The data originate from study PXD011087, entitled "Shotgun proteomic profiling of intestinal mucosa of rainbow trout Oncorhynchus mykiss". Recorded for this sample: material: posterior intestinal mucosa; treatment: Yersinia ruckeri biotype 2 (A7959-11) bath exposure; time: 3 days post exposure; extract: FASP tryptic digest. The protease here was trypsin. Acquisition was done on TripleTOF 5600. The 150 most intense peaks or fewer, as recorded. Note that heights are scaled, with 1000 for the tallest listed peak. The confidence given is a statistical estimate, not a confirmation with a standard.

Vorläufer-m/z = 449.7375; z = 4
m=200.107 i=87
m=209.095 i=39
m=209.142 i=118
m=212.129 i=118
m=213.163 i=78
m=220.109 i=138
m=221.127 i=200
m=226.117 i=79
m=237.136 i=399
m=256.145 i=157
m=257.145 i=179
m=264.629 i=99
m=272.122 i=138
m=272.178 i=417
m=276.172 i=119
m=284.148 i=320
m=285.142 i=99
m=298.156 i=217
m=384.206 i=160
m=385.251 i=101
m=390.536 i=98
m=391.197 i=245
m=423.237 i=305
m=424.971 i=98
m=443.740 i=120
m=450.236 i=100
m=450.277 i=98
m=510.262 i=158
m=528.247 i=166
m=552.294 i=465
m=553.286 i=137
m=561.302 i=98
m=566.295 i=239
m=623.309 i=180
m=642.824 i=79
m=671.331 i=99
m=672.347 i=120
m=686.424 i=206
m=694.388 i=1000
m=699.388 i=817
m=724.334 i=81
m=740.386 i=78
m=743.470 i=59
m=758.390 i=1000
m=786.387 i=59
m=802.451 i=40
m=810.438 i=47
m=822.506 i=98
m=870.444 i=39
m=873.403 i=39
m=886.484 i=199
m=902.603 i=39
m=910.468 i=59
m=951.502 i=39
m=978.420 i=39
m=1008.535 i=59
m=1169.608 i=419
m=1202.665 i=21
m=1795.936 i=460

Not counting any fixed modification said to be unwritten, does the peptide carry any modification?
The answer is yes: oxidation on M10.

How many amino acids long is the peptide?
Number of residues: 14.

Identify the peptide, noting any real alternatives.
VHFKDPWKPM(ox)EIPR [99%]

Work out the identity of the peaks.
272.178: y2 +PR | 385.251: y3 +I | 758.390: y6 +PM(ox)E | 886.484: y7 +K | 443.740: y7(2+) | 1169.608: y9 +PW | 390.536: y9(3+) | 642.824: y10(2+) +D | 566.295: y13(3+) +HFK | 424.971: y13(4+) | 237.136: b2 +VH | 384.206: b3 +F | 910.468: b7 | 694.388: y6-CH4SO | 740.386: y6-H2O | 209.142: a2 | 1795.936: parent | 391.197: internal FKD